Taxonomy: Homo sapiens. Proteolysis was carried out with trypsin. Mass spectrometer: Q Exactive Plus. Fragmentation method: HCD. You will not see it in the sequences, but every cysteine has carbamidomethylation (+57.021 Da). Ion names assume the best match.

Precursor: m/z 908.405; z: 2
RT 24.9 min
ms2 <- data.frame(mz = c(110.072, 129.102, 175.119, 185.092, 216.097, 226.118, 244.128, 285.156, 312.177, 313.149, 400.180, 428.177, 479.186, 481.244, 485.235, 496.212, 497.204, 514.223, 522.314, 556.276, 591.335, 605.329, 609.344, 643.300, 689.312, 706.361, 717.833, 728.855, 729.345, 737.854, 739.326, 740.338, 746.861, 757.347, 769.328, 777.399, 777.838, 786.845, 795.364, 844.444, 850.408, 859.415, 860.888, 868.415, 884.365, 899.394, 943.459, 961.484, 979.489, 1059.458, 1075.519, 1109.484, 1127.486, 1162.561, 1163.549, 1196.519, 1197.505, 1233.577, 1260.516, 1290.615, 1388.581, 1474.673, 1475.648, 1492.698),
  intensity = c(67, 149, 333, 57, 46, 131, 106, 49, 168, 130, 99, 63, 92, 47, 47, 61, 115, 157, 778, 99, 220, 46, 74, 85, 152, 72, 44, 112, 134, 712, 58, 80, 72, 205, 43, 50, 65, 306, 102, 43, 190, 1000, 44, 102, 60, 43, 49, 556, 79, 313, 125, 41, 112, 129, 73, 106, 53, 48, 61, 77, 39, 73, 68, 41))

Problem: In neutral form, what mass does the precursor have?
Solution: 1814.795 Da, where the mass equals 2 times (m/z − 1.00728).

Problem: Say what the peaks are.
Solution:
110.072  H immonium
175.119  y1
185.092  int PS
216.097  int SGA
226.118  b2-18
244.128  b2
312.177  y2
313.149  int PSGA
400.180  int PSGAS
481.244  y9-98^2
485.235  b5
514.223  int PSGASN
522.314  y4
556.276  b6
591.335  y5-98
643.300  b7
689.312  y5
706.361  y6-98
737.854  y15-98^2
739.326  b8-18
757.347  b8
777.399  y7-98
777.838  y15-18^2
786.845  y15^2
795.364  y16-98^2
859.415  precursor-98^2
899.394  precursor-18^2
961.484  y9-98
1059.458  y9
1075.519  y10-98
1109.484  b12-18
1127.486  b12
1162.561  y11-98
1196.519  b13-98
1290.615  y13-98
1388.581  y13

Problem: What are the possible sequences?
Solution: KDPSGASNPSADS[+79.9663]PLHR - 99%

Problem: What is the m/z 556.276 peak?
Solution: The ion b6 gives the peak at m/z 556.276; it corresponds to the first 6 residues (KDPSGA), charge 1+.